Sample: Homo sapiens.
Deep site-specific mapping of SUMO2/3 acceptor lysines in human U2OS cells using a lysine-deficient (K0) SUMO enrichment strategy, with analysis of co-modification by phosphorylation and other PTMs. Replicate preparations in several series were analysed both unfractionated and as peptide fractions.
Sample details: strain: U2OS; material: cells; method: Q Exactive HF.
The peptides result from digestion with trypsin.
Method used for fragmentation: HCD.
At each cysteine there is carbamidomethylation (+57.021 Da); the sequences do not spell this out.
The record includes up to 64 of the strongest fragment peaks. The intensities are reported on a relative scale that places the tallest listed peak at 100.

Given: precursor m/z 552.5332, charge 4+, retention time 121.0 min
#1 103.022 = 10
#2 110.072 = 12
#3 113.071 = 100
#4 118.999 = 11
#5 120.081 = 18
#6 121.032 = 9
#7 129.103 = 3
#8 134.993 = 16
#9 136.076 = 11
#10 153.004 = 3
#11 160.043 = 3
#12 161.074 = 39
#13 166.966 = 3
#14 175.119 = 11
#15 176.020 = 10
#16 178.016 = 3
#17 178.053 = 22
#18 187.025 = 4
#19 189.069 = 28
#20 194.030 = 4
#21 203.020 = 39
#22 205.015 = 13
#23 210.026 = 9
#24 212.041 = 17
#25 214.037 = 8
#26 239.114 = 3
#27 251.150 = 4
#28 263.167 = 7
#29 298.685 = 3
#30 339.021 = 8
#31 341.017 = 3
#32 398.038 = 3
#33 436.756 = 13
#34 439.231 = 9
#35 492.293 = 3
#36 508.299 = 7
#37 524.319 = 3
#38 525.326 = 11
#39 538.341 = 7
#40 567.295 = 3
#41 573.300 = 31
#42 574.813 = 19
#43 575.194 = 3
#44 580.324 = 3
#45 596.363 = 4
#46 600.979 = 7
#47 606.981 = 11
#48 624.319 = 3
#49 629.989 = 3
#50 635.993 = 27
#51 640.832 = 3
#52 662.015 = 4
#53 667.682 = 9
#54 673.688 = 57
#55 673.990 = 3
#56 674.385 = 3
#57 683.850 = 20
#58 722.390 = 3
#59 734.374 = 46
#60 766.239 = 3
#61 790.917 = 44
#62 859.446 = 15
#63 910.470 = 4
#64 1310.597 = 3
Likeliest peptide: GMLSTHLTSMFEYLAPPRR
How sure: 0.99
Modifications: none | Calculated monoisotopic mass: 2206.1027 Da | Precursor mass error: +0.4 ppm | Intensity explained: 55% | Backbone bonds with an ion: 12 of 18 | From protein: Cyclin-dependent kinase 9 (CDK9, P50750) | Organism: Homo sapiens | Stretches of unproven order: G1-M2, S9-M10, F11-E12, Y13-L14, P16-R18
Labelled peaks: Imm-H 110.072, Imm-F 120.081, Imm-Y 136.076, a2 161.074, y1 175.119, b2 189.069, internal-TH 239.114, internal-HL 251.150, y4++ 263.167, y5++ 298.685, y7++ 436.756, internal-LSTH 439.231, y4-NH3 508.299, y4 525.326, y14+++ 573.300, y9++ 574.813, y5 596.363, y15+++ 606.981, y16+++ 635.993, y17+++ 673.688, y11++ 683.850, y12++ 734.374, y13++ 790.917, y14++ 859.446